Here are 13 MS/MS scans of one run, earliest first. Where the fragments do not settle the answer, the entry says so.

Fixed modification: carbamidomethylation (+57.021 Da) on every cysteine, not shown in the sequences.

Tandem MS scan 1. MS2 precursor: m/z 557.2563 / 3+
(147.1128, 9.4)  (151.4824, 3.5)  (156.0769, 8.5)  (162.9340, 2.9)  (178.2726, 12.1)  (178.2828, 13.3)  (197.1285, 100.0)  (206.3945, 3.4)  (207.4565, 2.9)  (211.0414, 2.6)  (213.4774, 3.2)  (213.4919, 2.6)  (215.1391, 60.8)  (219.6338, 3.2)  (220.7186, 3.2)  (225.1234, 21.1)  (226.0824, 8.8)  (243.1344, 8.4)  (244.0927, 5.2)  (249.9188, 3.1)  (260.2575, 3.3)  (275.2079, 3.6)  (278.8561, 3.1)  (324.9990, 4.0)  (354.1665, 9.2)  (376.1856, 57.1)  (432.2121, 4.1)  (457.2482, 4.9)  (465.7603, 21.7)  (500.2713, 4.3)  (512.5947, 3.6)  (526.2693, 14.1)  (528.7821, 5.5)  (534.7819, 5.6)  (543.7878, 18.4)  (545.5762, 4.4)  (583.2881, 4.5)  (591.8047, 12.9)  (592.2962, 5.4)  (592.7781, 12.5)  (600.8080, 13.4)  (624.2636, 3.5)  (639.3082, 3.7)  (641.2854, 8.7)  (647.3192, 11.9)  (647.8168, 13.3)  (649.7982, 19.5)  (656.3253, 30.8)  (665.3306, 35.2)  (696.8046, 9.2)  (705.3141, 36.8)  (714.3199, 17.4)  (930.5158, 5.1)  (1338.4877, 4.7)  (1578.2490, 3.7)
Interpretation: EIENSS[+79.9663]PNRNSSKK, 95%
Assignments: 147.1128 [y1], 275.2079 [y2], 930.5158 [y8], 465.7603 [y8++], 592.7781 [y10++], 649.7982 [y11++], 714.3199 [y12++], 243.1344 [b2], 457.2482 [y8-NH3++], 500.2713 [y9-H3PO4++], 543.7878 [y10-H3PO4++], 600.8080 [y11-H3PO4++], 641.2854 [y11-NH3++], 665.3306 [y12-H3PO4++], 705.3141 [y12-H2O++], 225.1234 [b2-H2O], 354.1665 [b3-H2O], 215.1391 [a2], 226.0824 [int(EN-H2O)], 244.0927 [int(EN)]

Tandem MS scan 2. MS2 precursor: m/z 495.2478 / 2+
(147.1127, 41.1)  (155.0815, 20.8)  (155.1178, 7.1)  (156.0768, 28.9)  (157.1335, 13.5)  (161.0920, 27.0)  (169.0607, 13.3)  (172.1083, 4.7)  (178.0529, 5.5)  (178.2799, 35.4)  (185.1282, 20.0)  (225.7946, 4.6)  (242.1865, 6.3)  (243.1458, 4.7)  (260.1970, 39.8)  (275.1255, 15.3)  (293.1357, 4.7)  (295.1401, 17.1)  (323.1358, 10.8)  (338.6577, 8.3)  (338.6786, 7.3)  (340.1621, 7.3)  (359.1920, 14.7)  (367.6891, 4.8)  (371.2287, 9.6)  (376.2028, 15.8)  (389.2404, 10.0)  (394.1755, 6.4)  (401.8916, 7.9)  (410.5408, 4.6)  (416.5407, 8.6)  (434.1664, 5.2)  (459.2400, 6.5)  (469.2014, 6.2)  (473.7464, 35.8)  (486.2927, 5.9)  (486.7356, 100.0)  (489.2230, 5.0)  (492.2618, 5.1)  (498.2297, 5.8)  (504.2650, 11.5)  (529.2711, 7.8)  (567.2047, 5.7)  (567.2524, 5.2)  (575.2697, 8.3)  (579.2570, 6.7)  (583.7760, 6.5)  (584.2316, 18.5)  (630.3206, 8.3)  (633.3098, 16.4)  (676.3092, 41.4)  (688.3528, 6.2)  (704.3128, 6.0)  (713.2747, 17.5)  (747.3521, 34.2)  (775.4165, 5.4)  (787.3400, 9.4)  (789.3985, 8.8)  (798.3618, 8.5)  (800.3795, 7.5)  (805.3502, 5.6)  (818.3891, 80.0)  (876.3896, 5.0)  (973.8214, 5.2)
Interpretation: [+43.0058]-KANEDELK, 90%
Assignments: 147.1127 [y1], 260.1970 [y2], 389.2404 [y3], 504.2650 [y4], 633.3098 [y5], 747.3521 [y6], 818.3891 [y7], 172.1083 [b1], 243.1458 [b2], 242.1865 [y2-H2O], 371.2287 [y3-H2O], 800.3795 [y7-H2O], 340.1621 [b3-NH3], 469.2014 [b4-NH3], 584.2316 [b5-NH3], 713.2747 [b6-NH3], 486.7356 [p-NH3++]

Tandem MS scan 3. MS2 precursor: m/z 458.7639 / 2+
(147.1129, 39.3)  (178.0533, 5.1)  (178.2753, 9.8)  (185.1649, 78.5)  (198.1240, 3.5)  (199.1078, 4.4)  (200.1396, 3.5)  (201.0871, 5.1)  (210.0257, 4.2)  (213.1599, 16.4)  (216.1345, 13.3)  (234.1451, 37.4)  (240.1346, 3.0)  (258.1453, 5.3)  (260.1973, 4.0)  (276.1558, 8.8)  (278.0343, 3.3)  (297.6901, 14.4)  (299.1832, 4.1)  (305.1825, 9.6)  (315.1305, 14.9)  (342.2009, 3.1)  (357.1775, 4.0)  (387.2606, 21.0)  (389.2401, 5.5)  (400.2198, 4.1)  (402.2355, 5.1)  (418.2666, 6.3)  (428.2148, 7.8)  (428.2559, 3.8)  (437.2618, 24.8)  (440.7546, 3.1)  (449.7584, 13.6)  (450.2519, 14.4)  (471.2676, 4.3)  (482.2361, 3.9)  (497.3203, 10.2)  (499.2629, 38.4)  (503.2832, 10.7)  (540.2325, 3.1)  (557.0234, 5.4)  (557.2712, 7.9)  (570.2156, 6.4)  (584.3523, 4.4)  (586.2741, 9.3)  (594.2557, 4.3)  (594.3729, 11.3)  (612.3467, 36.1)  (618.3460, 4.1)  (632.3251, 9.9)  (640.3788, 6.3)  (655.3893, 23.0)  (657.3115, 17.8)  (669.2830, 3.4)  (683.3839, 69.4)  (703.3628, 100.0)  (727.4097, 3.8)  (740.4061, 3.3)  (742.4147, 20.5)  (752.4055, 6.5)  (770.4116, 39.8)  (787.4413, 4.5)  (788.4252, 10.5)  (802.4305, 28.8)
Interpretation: [+43.0058]-VRAEIASK, 80%
Assignments: 147.1129 [y1], 234.1451 [y2], 305.1825 [y3], 418.2666 [y4], 618.3460 [y6], 299.1832 [b2], 499.2629 [b4], 612.3467 [b5], 683.3839 [b6], 770.4116 [b7], 216.1345 [y2-H2O], 482.2361 [b4-NH3], 752.4055 [b7-H2O], 471.2676 [a4], 584.3523 [a5], 655.3893 [a6], 449.7584 [p-H2O++], 450.2519 [p-NH3++]

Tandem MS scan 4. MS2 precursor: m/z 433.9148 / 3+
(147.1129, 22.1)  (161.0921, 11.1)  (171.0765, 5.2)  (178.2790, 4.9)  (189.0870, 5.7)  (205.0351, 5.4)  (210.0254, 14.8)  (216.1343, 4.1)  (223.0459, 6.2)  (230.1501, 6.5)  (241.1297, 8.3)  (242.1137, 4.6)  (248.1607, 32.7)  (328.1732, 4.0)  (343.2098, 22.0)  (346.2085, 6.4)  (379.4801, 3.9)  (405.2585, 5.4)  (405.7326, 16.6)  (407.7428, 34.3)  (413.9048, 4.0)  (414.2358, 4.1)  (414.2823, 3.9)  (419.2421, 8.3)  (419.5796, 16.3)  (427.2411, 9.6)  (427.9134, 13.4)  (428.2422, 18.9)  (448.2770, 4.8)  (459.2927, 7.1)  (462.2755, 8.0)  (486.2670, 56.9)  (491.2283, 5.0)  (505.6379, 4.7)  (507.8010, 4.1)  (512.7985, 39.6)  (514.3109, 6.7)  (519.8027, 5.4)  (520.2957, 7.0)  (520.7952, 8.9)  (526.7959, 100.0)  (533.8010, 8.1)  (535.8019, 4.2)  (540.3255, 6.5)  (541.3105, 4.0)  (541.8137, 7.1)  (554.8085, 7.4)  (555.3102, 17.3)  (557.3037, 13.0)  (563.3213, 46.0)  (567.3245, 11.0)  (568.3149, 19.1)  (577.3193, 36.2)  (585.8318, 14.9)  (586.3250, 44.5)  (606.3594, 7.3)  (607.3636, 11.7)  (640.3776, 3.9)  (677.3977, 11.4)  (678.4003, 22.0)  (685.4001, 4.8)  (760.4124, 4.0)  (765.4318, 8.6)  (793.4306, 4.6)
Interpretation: [+43.0058]-RQVLIRPCSK, 50% or TRLDAPRLETK, 10%
Assignments for the first candidate: 147.1129 [y1], 491.2283 [y4], 760.4124 [y6], 328.1732 [b2], 427.2411 [b3], 540.3255 [b4], 405.2585 [b6++], 533.8010 [b8++], 577.3193 [b9++], 216.1343 [y2-H2O], 541.8137 [y9-H2O++], 568.3149 [b9-H2O++], 427.9134 [p-H2O+++], 428.2422 [p-NH3+++]

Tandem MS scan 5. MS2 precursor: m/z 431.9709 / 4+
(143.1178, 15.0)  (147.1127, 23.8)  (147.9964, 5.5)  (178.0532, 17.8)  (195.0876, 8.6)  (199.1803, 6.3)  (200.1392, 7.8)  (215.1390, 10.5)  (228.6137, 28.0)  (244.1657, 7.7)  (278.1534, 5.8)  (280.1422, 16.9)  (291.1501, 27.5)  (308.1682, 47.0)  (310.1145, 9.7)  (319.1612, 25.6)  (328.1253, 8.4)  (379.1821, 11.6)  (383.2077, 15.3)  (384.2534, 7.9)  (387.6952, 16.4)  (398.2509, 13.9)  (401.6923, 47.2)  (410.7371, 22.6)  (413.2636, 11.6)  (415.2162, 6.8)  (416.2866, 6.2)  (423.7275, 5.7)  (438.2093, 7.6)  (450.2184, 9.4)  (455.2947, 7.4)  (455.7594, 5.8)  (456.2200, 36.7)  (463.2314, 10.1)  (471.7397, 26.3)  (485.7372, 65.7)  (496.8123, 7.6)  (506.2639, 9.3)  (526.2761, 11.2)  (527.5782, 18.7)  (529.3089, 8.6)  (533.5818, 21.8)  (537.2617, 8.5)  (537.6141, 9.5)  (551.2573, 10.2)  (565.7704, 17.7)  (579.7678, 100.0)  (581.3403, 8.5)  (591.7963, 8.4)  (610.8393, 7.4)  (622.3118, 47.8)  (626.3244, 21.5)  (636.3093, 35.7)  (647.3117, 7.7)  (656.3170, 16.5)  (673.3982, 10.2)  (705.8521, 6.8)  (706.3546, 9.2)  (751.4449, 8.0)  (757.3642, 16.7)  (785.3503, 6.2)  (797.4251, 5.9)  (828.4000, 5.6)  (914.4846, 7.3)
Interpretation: IEAVEMHLTREHMK with an M+1 precursor, 90%
Assignments: 147.1127 [y1], 278.1534 [y2], 415.2162 [y3], 914.4846 [y7], 526.2761 [y8++], 591.7963 [y9++], 656.3170 [y10++], 705.8521 [y11++], 647.3117 [y10-H2O++], 215.1390 [a2], 706.3546 [y11++ 13C]

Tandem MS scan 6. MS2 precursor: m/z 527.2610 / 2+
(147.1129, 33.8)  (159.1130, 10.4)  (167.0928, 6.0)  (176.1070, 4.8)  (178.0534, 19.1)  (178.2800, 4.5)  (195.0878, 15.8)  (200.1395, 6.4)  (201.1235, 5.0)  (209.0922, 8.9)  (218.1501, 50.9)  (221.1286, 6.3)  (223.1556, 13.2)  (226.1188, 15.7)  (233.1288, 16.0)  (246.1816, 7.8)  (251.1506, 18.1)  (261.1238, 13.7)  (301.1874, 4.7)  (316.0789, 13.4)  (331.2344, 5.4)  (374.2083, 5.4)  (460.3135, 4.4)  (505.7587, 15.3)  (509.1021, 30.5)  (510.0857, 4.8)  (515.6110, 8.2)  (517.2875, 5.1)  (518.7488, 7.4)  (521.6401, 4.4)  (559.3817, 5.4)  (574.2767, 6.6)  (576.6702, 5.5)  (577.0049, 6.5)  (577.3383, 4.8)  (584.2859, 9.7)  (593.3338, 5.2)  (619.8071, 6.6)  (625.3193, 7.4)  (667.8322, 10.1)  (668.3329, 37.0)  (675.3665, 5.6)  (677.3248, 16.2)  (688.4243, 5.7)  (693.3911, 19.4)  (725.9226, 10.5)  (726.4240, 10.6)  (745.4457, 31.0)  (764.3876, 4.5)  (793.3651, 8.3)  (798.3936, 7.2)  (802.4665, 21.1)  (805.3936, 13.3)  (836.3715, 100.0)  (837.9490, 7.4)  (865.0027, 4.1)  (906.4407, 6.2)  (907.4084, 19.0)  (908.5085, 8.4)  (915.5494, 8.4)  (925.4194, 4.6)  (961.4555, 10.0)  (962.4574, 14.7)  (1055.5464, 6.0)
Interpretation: [+43.0058]-LRTCFDAK, 30%
Assignments: 147.1129 [y1], 218.1501 [y2], 574.2767 [b4], 836.3715 [b6], 907.4084 [b7], 200.1395 [y2-H2O], 201.1235 [y2-NH3], 518.7488 [p-NH3++]

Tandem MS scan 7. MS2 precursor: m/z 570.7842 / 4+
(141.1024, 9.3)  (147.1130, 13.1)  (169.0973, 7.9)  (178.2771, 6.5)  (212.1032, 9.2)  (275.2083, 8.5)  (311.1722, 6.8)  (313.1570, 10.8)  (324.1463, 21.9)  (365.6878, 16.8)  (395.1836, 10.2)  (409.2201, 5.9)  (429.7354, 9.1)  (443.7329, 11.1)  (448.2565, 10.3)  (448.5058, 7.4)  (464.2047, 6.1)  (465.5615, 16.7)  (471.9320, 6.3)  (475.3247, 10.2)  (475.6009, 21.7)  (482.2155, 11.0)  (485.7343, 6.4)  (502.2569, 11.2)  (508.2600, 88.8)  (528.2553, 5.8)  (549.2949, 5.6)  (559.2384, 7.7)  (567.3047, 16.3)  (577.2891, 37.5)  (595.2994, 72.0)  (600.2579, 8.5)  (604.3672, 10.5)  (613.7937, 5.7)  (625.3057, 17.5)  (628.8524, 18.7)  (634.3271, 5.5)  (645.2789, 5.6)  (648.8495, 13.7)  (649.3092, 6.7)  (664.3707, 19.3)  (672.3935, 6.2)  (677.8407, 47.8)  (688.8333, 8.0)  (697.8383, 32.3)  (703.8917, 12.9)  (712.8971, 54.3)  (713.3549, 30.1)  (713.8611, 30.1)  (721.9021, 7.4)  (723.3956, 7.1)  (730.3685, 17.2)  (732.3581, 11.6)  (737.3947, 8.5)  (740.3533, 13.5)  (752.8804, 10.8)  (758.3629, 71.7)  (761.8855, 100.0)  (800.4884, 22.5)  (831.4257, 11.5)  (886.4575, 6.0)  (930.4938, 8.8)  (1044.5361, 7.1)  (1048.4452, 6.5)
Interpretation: WHASLYPASGRSS[+79.9663]PVESLKK, 75% or WHASLYPASGRS[+79.9663]SPVESLKK, 20%
Assignments for the first candidate: 147.1130 [y1], 275.2083 [y2], 475.3247 [y4], 604.3672 [y5], 800.4884 [y7], 634.3271 [y11++], 677.8407 [y12++], 713.3549 [y13++], 761.8855 [y14++], 508.2600 [y14+++], 324.1463 [b2], 395.1836 [b3], 482.2155 [b4], 595.2994 [b5], 758.3629 [b6], 628.8524 [y12-H3PO4++], 664.3707 [y13-H3PO4++], 712.8971 [y14-H3PO4++], 752.8804 [y14-H2O++], 464.2047 [b4-H2O], 577.2891 [b5-H2O], 740.3533 [b6-H2O], 567.3047 [a5], 730.3685 [a6], 141.1024 [int(PA-CO)], 169.0973 [int(PA)], 409.2201 [int(HASL)], 713.8611 [y13++ 13C]

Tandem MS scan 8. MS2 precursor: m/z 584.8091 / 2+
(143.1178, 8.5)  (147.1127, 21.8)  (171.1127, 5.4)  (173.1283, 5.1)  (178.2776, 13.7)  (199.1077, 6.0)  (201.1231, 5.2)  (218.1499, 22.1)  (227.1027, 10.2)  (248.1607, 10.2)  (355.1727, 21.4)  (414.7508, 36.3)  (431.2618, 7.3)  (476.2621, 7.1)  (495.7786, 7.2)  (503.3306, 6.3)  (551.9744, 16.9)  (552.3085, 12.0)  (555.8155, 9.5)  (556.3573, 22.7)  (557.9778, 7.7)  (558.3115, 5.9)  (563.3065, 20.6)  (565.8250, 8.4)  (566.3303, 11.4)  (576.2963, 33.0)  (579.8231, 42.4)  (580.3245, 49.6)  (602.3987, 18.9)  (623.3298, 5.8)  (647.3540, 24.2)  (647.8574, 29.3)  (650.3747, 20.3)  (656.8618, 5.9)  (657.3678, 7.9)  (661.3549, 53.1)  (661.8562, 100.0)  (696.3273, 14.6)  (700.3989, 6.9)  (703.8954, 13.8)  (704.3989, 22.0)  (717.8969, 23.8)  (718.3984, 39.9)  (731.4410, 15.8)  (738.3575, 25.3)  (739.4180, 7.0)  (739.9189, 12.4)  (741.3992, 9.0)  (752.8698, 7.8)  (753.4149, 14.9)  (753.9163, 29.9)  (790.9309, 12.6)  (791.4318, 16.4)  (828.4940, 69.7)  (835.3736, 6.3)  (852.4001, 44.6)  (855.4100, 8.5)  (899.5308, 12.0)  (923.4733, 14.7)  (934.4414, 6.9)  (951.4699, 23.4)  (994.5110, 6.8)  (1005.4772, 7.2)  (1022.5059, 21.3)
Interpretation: [+43.0058]-RYIFDNVAK, 45%
Assignments: 147.1127 [y1], 218.1499 [y2], 431.2618 [y4], 476.2621 [b3], 623.3298 [b4], 738.3575 [b5], 852.4001 [b6], 951.4699 [b7], 1022.5059 [b8], 201.1231 [y2-NH3], 835.3736 [b6-NH3], 934.4414 [b7-NH3], 1005.4772 [b8-NH3], 923.4733 [a7], 994.5110 [a8], 576.2963 [p-NH3++]

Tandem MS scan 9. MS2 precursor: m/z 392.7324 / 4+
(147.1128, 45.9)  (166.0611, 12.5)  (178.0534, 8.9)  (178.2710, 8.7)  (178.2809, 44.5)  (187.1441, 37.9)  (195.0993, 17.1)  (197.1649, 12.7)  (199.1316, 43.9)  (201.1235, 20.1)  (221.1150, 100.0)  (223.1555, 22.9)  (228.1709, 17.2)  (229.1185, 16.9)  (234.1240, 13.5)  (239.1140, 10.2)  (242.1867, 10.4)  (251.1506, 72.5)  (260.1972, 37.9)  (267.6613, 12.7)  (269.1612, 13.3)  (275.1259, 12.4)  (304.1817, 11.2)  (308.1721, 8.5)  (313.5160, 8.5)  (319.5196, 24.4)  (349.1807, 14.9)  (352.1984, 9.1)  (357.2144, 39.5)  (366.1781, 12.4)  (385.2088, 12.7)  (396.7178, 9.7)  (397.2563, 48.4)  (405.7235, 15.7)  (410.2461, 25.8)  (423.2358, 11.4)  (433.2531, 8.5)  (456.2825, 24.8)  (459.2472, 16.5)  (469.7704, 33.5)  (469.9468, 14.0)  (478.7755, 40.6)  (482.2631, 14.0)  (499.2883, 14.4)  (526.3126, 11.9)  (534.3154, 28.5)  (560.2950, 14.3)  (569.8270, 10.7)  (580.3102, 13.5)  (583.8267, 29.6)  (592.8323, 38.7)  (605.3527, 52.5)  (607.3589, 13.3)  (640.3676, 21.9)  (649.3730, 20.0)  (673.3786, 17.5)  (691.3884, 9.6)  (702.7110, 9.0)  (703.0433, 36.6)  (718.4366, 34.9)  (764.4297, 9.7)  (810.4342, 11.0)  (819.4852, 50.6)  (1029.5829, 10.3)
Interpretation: [+43.0058]-VKLDIHTLAHHLK, 85%
Assignments: 147.1128 [y1], 260.1972 [y2], 397.2563 [y3], 199.1316 [y3++], 534.3154 [y4], 267.6613 [y4++], 605.3527 [y5], 718.4366 [y6], 819.4852 [y7], 410.2461 [y7++], 478.7755 [y8++], 319.5196 [y8+++], 357.2144 [y9+++], 592.8323 [y10++], 649.3730 [y11++], 433.2531 [y11+++], 499.2883 [b4], 242.1867 [y2-H2O], 469.7704 [y8-H2O++], 526.3126 [y9-H2O++], 583.8267 [y10-H2O++], 640.3676 [y11-H2O++], 482.2631 [b4-NH3], 201.1235 [int(LD-CO)], 223.1555 [int(IH-CO)], 229.1185 [int(LD)], 239.1140 [int(HT)], 251.1506 [int(IH)], 275.1259 [int(HH)], 352.1984 [int(IHT)], 366.1781 [int(DIH)], 423.2358 [int(HTLA)], 459.2472 [int(LAHH)]

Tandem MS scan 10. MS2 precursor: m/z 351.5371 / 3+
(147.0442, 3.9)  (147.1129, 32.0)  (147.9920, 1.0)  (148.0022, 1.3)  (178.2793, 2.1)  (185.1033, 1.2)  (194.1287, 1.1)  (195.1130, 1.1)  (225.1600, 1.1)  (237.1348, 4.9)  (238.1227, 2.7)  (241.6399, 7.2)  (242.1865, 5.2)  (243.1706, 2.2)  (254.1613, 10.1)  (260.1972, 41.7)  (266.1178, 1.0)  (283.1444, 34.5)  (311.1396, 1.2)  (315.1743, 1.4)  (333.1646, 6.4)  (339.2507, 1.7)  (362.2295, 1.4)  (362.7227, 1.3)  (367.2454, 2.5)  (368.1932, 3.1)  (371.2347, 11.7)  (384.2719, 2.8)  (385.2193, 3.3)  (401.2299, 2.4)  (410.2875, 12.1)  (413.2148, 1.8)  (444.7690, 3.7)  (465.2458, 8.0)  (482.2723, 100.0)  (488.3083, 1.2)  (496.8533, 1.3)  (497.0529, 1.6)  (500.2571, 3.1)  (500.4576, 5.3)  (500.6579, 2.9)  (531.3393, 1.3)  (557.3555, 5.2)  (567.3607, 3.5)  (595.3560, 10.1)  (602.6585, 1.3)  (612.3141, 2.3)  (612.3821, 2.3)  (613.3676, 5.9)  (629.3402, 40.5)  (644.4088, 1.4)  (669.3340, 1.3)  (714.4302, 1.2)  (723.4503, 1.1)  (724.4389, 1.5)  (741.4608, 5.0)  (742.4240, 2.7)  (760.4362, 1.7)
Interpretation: YFPRLDLK with an M+1 precursor, 99%
Assignments: 147.1129 [y1], 260.1972 [y2], 488.3083 [y4], 644.4088 [y5], 741.4608 [y6], 371.2347 [y6++], 444.7690 [y7++], 311.1396 [b2], 242.1865 [y2-H2O], 243.1706 [y2-NH3], 723.4503 [y6-H2O], 724.4389 [y6-NH3], 362.2295 [y6-H2O++], 362.7227 [y6-NH3++], 283.1444 [a2], 367.2454 [int(PRL)], 385.2193 [int(RLD)], 401.2299 [int(FPR)], 482.2723 [int(PRLD)], 595.3560 [int(PRLDL)]

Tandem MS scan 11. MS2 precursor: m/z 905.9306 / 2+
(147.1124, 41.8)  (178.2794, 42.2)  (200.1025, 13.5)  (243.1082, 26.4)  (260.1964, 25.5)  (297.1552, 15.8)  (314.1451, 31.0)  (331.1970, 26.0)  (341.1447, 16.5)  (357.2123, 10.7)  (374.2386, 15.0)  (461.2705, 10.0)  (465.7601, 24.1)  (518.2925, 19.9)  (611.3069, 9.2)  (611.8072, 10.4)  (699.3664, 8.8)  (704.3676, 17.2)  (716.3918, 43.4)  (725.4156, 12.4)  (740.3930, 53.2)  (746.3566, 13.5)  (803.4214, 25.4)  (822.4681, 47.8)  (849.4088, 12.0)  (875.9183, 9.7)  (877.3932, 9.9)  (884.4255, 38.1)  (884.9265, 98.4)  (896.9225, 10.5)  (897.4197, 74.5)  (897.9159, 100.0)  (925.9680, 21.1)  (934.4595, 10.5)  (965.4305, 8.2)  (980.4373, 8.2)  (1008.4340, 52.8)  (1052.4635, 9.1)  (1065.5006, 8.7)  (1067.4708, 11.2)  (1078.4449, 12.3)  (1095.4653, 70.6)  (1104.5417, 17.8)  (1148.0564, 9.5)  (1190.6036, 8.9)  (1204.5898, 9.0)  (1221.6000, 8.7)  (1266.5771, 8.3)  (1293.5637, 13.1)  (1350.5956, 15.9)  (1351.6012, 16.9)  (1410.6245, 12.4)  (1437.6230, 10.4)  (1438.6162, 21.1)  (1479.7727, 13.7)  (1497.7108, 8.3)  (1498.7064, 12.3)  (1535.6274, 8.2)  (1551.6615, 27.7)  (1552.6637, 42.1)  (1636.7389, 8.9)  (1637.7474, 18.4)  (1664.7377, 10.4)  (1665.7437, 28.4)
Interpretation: [+43.0058]-AQAFERMMSPTGSNLK, 90%
Assignments: 147.1124 [y1], 260.1964 [y2], 374.2386 [y3], 461.2705 [y4], 518.2925 [y5], 716.3918 [y7], 803.4214 [y8], 934.4595 [y9], 1065.5006 [y10], 1221.6000 [y11], 611.3069 [y11++], 1497.7108 [y13], 243.1082 [b2], 314.1451 [b3], 746.3566 [b6], 877.3932 [b7], 1008.4340 [b8], 1095.4653 [b9], 1293.5637 [b11], 1350.5956 [b12], 1437.6230 [b13], 1551.6615 [b14], 1664.7377 [b15], 357.2123 [y3-NH3], 699.3664 [y7-NH3], 1204.5898 [y11-NH3], 1078.4449 [b9-NH3], 980.4373 [a8], 1067.4708 [a9], 896.9225 [p-H2O++], 897.4197 [p-NH3++], 200.1025 [int(QA)], 611.8072 [y11++ 13C], 897.9159 [p-NH3++ 13C], 1351.6012 [b12 13C], 1498.7064 [y13 13C], 1552.6637 [b14 13C]

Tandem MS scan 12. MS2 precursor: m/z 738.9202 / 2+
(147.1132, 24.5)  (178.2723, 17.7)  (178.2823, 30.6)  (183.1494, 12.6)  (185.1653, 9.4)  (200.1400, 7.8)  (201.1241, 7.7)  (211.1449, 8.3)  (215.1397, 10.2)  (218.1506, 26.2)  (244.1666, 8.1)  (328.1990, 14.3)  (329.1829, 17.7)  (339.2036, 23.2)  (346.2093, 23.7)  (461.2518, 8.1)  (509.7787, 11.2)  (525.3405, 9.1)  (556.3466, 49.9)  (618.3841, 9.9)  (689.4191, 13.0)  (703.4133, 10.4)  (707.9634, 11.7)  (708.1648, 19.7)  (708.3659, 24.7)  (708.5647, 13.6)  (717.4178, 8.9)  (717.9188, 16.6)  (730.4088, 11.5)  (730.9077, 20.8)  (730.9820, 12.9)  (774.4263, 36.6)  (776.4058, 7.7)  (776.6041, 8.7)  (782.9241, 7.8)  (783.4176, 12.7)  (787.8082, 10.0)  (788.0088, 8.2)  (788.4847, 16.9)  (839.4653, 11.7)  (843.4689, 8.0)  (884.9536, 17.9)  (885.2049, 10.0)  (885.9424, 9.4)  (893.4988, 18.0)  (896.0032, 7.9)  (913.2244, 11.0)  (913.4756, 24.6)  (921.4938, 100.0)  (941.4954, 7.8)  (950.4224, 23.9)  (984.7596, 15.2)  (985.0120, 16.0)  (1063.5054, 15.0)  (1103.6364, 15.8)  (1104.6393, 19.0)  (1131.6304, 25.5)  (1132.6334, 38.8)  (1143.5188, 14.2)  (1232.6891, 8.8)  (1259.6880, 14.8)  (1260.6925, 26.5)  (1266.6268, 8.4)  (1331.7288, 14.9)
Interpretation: [+43.0058]-GRGVTFLFPIQAK, 45%
Assignments: 147.1132 [y1], 218.1506 [y2], 346.2093 [y3], 556.3466 [y5], 703.4133 [y6], 774.4263 [b7], 921.4938 [b8], 461.2518 [b8++], 509.7787 [b9++], 1131.6304 [b10], 1259.6880 [b11], 200.1400 [y2-H2O], 201.1241 [y2-NH3], 328.1990 [y3-H2O], 329.1829 [y3-NH3], 893.4988 [a8], 1103.6364 [a10], 730.4088 [p-NH3++], 339.2036 [int(PIQ)], 1104.6393 [a10 13C]

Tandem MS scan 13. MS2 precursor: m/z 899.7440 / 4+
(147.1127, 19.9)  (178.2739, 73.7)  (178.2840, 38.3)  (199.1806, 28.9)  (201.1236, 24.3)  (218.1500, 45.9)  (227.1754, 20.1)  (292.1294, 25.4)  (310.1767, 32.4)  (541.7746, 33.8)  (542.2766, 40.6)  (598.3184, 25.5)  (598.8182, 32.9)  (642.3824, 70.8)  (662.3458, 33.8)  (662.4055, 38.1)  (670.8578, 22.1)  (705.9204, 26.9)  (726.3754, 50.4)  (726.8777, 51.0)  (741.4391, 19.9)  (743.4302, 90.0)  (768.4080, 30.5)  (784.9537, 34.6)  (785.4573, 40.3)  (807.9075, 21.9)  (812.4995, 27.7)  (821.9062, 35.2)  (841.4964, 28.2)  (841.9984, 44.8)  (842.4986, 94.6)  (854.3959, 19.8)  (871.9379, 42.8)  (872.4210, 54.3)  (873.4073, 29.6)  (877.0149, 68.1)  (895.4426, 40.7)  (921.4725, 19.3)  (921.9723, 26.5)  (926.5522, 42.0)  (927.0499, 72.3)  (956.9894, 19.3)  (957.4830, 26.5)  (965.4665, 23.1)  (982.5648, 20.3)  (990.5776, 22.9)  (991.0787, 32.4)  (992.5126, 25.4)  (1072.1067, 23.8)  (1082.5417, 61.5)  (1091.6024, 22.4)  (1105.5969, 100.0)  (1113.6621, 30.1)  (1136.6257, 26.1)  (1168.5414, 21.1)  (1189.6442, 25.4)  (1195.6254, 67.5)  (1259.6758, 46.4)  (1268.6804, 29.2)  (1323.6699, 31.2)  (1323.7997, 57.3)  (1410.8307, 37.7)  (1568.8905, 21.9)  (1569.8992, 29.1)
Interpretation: MAHSRTSTPLLQQYQVALSASPLTSLPRLLDAK with an M+2 precursor, 99%
Assignments: 147.1127 [y1], 218.1500 [y2], 812.4995 [y7], 1113.6621 [y10], 1323.7997 [y12], 662.4055 [y12++], 1410.8307 [y13], 705.9204 [y13++], 741.4391 [y14++], 1568.8905 [y15], 784.9537 [y15++], 841.4964 [y16++], 877.0149 [y17++], 926.5522 [y18++], 990.5776 [y19++], 1072.1067 [y20++], 1082.5417 [b10], 541.7746 [b10++], 1195.6254 [b11], 598.3184 [b11++], 662.3458 [b12++], 726.3754 [b13++], 807.9075 [b14++], 871.9379 [b15++], 921.4725 [b16++], 956.9894 [b17++], 201.1236 [y2-NH3], 854.3959 [b8-H2O], 199.1806 [int(LL-CO)], 227.1754 [int(LL)], 292.1294 [int(QY)], 542.2766 [b10++ 13C], 598.8182 [b11++ 13C], 726.8777 [b13++ 13C], 785.4573 [y15++ 13C], 841.9984 [y16++ 13C], 842.4986 [y16++ 13C2], 921.9723 [b16++ 13C], 927.0499 [y18++ 13C], 957.4830 [b17++ 13C], 991.0787 [y19++ 13C], 1569.8992 [y15 13C]

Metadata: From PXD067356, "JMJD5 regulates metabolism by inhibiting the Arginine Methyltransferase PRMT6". The study covers Homo sapiens and Mus musculus. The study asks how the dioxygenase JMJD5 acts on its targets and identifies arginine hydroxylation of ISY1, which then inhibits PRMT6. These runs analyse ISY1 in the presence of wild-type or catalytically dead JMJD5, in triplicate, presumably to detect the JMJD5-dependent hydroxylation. Experimental condition: genotype: JMJD5 catalytically dead mutant. Proteins were cut into peptides with trypsin. Fragmentation by HCD; spectra measured on Orbitrap Fusion Lumos.